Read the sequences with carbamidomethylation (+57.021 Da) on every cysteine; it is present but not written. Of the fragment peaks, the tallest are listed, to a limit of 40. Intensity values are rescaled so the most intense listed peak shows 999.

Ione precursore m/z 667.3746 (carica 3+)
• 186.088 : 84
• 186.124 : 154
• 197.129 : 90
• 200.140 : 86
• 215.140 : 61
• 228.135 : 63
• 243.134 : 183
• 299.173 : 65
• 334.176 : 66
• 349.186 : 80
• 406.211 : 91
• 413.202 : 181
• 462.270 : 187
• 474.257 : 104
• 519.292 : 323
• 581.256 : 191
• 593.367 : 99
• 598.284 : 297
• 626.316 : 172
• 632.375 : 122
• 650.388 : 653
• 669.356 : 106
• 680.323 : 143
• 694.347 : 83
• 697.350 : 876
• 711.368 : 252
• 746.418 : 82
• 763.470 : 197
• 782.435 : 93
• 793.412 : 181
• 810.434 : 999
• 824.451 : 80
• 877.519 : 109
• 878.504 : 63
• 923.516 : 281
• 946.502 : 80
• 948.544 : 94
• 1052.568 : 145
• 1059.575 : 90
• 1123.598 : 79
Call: VPLSDNAIIEANLGKYGIL 0.99
Chemical formula: C91H150N22O28
Bond coverage: 10 of 18
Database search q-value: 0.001
Specificity: one end was not made by the enzyme
Interpreted peaks:
- 186.088: int(NA)
- 186.124: int(GK)
- 197.129: b2
- 200.140: int(NL-CO)
- 215.140: int(IE-CO)
- 228.135: int(NL)
- 243.134: int(IE)
- 299.173: int(NAI)
- 334.176: int(YGI)
- 349.186: int(GKY)
- 406.211: int(GKYG)
- 413.202: int(PLSD)
- 462.270: int(LGKY)
- 593.367: y5
- 598.284: int(PLSDNA)
- 626.316: b6
- 650.388: y6
- 669.356: a7
- 680.323: b7-NH3
- 697.350: b7
- 763.470: y7
- 793.412: b8-NH3
- 810.434: b8
- 877.519: y8
- 923.516: b9
- 948.544: y9
- 1052.568: b10
- 1059.575: y10-H2O
- 1123.598: b11

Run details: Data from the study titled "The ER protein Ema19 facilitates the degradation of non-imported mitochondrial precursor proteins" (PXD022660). Species in the dataset: Chlamydomonas reinhardtii and Saccharomyces cerevisiae. Sample details: material: cell lysate; medium: full medium with 2% glucose; extract: GFP-Trap co-immunoprecipitation, on-bead tryptic digest. Enzymatic digestion was performed using trypsin. MS instrument: Q Exactive HF. Fragment m/z values are singly charged equivalents where a charge could be assigned, and as recorded otherwise.